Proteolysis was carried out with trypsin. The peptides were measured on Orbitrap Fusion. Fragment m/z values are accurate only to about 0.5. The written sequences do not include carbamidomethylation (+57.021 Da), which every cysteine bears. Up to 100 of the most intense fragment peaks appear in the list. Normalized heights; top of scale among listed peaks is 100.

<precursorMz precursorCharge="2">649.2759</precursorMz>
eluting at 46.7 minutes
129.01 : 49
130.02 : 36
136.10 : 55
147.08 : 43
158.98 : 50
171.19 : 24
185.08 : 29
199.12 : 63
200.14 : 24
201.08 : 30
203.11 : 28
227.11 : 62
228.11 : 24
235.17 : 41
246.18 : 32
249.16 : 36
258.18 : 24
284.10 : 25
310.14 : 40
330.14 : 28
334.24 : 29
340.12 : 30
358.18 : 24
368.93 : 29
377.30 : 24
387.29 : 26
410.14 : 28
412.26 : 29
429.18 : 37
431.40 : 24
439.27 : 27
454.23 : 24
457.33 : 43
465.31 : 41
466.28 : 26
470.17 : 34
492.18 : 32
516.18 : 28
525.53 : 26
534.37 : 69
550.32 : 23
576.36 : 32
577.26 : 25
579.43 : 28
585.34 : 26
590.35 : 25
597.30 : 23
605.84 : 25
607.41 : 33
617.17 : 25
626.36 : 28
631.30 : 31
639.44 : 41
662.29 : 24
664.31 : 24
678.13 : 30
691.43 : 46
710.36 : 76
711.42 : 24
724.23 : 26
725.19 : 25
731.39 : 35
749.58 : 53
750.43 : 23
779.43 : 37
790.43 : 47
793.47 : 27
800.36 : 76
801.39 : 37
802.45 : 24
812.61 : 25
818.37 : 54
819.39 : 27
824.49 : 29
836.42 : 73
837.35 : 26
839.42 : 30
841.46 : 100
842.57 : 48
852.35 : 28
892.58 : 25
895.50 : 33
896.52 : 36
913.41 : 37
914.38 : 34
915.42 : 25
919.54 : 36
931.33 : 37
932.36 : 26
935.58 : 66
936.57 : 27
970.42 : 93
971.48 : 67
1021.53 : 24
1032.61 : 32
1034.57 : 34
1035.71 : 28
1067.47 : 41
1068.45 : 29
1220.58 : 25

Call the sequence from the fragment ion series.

The precursor's neutral mass is 1296.537 Da, given m/z 649.2759 and charge 2+.

In the y series, reading runs from the C-terminus and begins at water plus a proton (19.018):
y1 147.08: +128.06 = K/Q
y2 246.18: +99.10 = V
y3 377.30: +131.12 = M
y4 492.18: +114.88 = D
y5 639.44: +147.26 = F
y6 710.36: +70.92 = A
y7 841.46: +131.10 = M
y8 970.42: +128.96 = E
y9 1067.47: +97.05 = P
What remains between the final y ion and the whole peptide (MH+)? 230.07 = a gap consistent with D + D, or E + T, or M + V

These singly charged ions give only part of the sequence: [gap 230.07]PEMAFDMV(K/Q).

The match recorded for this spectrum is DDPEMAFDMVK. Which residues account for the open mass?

DD weighs 230.054, for the gap of 230.07.
The whole peptide comes to 1296.537 Da, against 1296.537 measured.

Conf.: confident, 99%
Peaks accounted for:
- 147.08: y1
- 203.11: a2
- 246.18: y2
- 310.14: b3-18
- 377.30: y3
- 429.18: a4
- 492.18: y4
- 534.37: y9^2
- 639.44: y5
- 710.36: y6
- 711.42: y6 isotope
- 841.46: y7
- 842.57: y7 isotope
- 970.42: y8
- 971.48: y8 isotope
- 1067.47: y9
- 1068.45: y9 isotope